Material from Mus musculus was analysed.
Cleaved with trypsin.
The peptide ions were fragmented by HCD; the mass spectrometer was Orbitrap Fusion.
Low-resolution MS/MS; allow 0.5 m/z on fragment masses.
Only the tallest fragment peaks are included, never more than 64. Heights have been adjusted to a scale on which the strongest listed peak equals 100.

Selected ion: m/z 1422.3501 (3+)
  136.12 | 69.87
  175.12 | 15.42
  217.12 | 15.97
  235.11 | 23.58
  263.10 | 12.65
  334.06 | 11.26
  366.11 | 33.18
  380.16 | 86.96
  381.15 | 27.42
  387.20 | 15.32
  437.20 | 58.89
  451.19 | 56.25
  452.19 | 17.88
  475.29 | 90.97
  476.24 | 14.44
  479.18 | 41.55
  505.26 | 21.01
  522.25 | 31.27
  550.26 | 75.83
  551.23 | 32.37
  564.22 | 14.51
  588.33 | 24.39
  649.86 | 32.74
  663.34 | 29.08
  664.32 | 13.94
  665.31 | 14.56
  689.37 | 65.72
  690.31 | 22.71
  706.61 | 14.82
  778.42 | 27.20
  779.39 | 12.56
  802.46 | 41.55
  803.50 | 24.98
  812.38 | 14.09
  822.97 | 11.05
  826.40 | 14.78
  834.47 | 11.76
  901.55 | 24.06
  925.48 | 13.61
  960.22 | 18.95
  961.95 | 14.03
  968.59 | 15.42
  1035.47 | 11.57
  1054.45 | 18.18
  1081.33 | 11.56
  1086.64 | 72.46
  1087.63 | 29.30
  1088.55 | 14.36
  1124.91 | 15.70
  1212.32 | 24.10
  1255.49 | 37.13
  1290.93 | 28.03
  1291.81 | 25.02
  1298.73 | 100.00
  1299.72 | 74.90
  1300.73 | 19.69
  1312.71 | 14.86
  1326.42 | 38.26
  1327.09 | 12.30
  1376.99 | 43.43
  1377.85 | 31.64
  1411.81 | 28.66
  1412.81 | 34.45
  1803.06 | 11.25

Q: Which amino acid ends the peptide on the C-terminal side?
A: That is arginine (R).

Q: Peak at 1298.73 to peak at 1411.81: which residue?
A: Between the peaks lies a gap of 113.08, matching leucine or isoleucine (L/I), for which the residue mass is 113.08.

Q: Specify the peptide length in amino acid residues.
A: Length: 39 residues.

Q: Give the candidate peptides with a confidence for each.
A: LCYVALDFEQEMATAASSSSLEKSYELPDGQVITIGNER - 99%

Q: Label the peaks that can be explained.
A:
136.12 → imm(Y)
175.12 → y1
217.12 → b2
380.16 → b3
381.15 → b3 13C
451.19 → y8^2+ or a4
475.29 → y4
476.24 → y4 13C
479.18 → b4
522.25 → a5
550.26 → b5
551.23 → b5 13C
588.33 → y5
649.86 → y12^2+
663.34 → b6
664.32 → b6 13C
689.37 → y6
690.31 → y6 13C
706.61 → y13^2+
778.42 → b7
779.39 → b7 13C
802.46 → y7
803.50 → y7 13C
901.55 → y8
925.48 → b8
960.22 → y17^2+
1054.45 → b9
1081.33 → y19^2+
1086.64 → y10
1087.63 → y10 13C
1124.91 → y20^2+
1255.49 → y23^2+
1290.93 → y24^2+
1298.73 → y12
1299.72 → y12 13C
1326.42 → y25^2+
1376.99 → y26^2+
1411.81 → y13

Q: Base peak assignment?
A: m/z 1298.73 is due to y12, that is, the last 12 residues (PDGQVITIGNER), charge 1+.